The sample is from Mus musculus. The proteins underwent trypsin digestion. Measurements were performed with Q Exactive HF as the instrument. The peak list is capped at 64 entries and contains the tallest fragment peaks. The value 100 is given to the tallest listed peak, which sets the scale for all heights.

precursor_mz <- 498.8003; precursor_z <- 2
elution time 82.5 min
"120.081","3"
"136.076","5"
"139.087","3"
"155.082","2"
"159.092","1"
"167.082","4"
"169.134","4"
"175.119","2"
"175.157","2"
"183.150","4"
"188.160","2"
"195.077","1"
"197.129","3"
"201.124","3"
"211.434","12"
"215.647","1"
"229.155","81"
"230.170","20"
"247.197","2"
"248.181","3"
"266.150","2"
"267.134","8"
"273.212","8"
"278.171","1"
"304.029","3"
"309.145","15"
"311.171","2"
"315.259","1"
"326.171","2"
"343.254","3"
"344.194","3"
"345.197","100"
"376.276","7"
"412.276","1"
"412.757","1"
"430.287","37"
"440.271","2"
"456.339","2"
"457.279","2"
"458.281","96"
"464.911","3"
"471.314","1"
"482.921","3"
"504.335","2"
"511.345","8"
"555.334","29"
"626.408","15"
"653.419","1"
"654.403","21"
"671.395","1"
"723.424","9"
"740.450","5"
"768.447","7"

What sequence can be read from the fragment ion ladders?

Charge 2+ and m/z 498.8003 put the neutral mass of the precursor at 995.586 Da.

Take a proton (1.007) as the start and read the b series from the N-terminus:
b1 345.197: +344.190 = D with the terminal +229.16
b2 458.281: +113.084 = L/I
b3 555.334: +97.053 = P
b4 654.403: +99.069 = V
b5 768.447: +114.044 = N
The last b ion falls 210.14 short of MH+ minus water, which corresponds to a gap, perhaps L/I + P

Result: [TMT6plex]-DLPVN{210.14}, incomplete where a mass is shown. Leu and Ile weigh the same, so both are written L.

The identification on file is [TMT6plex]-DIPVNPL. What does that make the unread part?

- PL: calculated 210.137, observed 210.14
The peptide's calculated mass is 995.585 Da.

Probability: 0.90
Peak identities:
m/z 229.16: y_2+
m/z 345.20: b_1+
m/z 458.28: b_2+
m/z 555.33: b_3+
m/z 654.40: b_4+
m/z 768.45: b_5+
m/z 326.17: y_3-NH3+
m/z 440.27: b_2-H2O+
m/z 430.29: a_2+
m/z 626.41: a_4+
m/z 740.45: a_5+
m/z 169.13: int(PV-CO)
m/z 197.13: int(PV)
m/z 311.17: int(PVN)
m/z 230.17: cleaved tag